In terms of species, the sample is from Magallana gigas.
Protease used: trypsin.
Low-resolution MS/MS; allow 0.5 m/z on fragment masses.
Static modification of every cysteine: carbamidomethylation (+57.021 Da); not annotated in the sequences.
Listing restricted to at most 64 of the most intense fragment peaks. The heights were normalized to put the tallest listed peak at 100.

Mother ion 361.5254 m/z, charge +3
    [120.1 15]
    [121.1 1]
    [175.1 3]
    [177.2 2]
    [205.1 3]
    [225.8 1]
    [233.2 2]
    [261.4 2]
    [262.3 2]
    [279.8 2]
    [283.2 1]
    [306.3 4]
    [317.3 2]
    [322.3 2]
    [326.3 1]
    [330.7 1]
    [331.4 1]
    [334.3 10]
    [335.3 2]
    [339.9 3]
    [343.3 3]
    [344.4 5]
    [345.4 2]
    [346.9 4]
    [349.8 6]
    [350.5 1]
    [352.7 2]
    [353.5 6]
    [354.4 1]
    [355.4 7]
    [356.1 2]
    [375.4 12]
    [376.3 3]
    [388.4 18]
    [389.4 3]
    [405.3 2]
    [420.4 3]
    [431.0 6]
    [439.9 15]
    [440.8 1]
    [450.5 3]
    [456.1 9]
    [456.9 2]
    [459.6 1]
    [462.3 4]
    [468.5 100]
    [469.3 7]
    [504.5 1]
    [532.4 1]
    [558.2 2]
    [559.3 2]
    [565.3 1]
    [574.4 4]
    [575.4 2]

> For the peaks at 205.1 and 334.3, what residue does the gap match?
Taking the difference yields 129.2, in agreement with glutamate (E), residue mass 129.0.

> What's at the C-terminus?
R, arginine.

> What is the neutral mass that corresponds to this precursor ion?
It is 1081.554 Da, since (m/z − 1.00728) × 3 gives that value.

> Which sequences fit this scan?
FGEAIDKFR
Probability: 99%

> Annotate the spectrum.
m/z 120.1: F immonium
m/z 175.1: y1
m/z 205.1: b2
m/z 334.3: b3
m/z 339.9: y5++
m/z 375.4: y6++
m/z 439.9: y7++
m/z 468.5: y8++

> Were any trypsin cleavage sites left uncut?
1, C-terminal to K7.